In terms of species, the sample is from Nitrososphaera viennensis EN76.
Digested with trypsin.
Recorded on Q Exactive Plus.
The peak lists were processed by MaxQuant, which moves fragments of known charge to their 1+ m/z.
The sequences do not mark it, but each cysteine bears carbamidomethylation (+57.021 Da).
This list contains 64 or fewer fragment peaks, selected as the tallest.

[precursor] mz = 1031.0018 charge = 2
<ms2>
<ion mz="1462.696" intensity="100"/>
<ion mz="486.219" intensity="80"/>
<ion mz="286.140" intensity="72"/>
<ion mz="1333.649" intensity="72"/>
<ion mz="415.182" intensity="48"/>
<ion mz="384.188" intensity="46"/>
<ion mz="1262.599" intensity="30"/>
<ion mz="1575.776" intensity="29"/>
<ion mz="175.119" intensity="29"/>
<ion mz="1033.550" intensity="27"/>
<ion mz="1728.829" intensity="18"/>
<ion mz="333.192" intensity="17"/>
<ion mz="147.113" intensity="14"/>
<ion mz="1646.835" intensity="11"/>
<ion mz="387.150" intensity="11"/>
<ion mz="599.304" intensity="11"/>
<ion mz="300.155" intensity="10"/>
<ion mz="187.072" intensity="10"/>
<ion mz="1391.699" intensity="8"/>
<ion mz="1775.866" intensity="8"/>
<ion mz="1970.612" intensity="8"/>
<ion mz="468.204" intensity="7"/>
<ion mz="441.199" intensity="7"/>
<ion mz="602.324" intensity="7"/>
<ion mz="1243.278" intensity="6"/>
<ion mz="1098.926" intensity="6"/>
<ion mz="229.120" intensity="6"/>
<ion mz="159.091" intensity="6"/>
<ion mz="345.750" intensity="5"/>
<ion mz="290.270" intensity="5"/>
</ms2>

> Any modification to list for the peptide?
No modifications to list.

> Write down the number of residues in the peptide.
Number of residues: 18.

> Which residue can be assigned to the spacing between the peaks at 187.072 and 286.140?
Gap 99.068: valine (V), residue mass 99.068.

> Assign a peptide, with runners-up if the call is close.
DAVEAIEANDTSERNLWK (prob. 0.99)

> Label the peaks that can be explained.
1462.696: y12, 486.219: b5, 286.140: b3, 1333.649: y11, 415.182: b4, 1262.599: y10, 1575.776: y13, 1033.550: y8, 333.192: y2, 147.113: y1, 599.304: b6, 300.155: AVE internal, 187.072: b2, 1775.866: y15, 468.204: b5-H2O, 229.120: VE internal, 159.091: imm W

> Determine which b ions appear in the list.
b2, b3, b4, b5 and b6.

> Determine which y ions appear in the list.
y1, y2, y8, y10, y11, y12, y13 and y15.

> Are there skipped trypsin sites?
Missed cleavages: 1; C-terminal to R14.